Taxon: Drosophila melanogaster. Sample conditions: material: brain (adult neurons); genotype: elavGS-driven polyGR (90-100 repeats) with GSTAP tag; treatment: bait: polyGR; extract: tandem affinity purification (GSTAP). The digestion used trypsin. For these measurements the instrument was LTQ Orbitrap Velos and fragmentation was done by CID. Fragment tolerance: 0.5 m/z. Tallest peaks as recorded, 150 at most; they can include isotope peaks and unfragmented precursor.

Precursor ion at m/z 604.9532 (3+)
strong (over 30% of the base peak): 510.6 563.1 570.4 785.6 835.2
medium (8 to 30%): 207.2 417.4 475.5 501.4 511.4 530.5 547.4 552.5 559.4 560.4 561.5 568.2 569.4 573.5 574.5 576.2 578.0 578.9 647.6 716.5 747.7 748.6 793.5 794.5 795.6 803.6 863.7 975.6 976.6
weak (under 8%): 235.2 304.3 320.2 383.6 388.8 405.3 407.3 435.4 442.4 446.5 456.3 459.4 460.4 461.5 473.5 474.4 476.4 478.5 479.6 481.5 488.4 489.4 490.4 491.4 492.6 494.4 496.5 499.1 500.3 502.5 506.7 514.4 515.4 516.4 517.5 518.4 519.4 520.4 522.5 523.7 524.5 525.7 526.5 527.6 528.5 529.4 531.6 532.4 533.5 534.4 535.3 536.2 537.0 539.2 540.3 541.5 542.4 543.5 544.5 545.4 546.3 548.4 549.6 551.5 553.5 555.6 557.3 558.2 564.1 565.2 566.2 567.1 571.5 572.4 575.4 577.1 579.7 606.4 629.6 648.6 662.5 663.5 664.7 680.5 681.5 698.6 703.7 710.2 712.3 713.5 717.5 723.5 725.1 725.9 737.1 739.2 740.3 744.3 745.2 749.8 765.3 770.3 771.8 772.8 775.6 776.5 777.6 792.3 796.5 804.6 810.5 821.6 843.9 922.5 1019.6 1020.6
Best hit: [Carbamidomethyl]-DM[Oxidation]AQKFPEIQFEEK (0.45) / D[Carbamidomethyl]M[Oxidation]AQKFPEIQFEEK (0.45)
Source protein: Probable isocitrate dehydrogenase [NAD] subunit alpha, mitochondrial (Idh3a, Q9VWH4)
Protein's organism: Drosophila melanogaster
Precursor neutral mass: 1811.838 Da
Matched peaks (top candidate): 405.3 = y3+ | 552.5 = y4+ | 680.5 = y5+ | 793.5 = y6+ | 922.5 = y7+ | 1019.6 = y8+ | 510.6 = y8++ | 747.7 = y12++ | 320.2 = b2+ | 794.5 = b6+ | 1020.6 = b8+ | 501.4 = y8-H2O++ or b4-H2O+ | 553.5 = y4+ iso1